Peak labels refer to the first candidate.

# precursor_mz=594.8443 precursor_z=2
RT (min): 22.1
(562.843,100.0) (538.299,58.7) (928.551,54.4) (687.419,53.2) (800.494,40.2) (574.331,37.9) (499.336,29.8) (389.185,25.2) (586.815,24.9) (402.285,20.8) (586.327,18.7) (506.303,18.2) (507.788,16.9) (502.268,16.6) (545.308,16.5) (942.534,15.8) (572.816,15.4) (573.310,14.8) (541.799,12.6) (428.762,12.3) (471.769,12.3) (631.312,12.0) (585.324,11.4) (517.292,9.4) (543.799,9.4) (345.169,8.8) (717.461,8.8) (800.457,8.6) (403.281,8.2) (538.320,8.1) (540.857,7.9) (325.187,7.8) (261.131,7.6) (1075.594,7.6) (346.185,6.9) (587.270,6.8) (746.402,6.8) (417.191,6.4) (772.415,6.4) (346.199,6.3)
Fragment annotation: {"562.843": "parent-CH4SO^2", "538.299": "y9^2", "928.551": "y8", "687.419": "y6", "800.494": "y7", "574.331": "y5", "389.185": "b3", "402.285": "y3", "586.327": "parent-NH3^2", "506.303": "y9-CH4SO^2", "502.268": "b4", "325.187": "b3-CH4SO", "261.131": "b2", "1075.594": "y9"}
Top hit: IM(+15.99)QLLGDRVK (prob. 0.99)
Molecular formula: C51H93N15O15S; Calculated mass: 1187.6696 Da; Error: +3.7 ppm; Neutral mass: 1187.674 Da

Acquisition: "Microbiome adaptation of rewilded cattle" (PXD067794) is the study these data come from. Sample species: Bos taurus. Sample details: material: feces; setting: rewilded free-ranging herd, forest and coastal foraging; extract: microbial cell protein, in-gel tryptic digest. Digest: trypsin. The instrument in this experiment was timsTOF Pro.